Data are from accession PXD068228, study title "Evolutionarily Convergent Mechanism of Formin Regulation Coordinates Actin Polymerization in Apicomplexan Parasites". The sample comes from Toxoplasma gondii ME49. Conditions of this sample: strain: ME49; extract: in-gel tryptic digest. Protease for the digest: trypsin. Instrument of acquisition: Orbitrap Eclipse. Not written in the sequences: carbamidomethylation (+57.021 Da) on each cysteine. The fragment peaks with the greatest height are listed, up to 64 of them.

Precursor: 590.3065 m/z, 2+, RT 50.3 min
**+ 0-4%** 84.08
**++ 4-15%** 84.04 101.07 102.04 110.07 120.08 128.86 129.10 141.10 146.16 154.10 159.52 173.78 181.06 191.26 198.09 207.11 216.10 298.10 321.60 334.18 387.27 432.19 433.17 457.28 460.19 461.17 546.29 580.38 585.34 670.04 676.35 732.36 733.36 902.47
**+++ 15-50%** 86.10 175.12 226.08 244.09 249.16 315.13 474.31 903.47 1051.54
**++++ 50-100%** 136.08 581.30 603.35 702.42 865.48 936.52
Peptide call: QDAYVESVIR, probability 99%
Theoretical neutral mass: 1178.5932 Da; Matched intensity: 75%; Bond coverage: 8 of 9; Protein: V-type proton ATPase subunit C (TGME49_315620, A0A125YL36); Residues: 75-84; Order taken from the database: V8-I9
Labelled peaks:
mz,ion
84.04,imm(E-H2O)
86.10,imm(L/I)
101.07,a1
136.08,imm(Y)
175.12,y1
216.10,a2
226.08,b2-H2O
244.09,b2
298.10,b3-NH3
315.13,b3
334.18,int AYV
387.27,y3
457.28,y4-NH3
460.19,b4-H2O
461.17,b4-NH3
474.31,y4
581.30,precursor-H2O^2
585.34,y5-H2O
603.35,y5
702.42,y6
865.48,y7
936.52,y8
1051.54,y9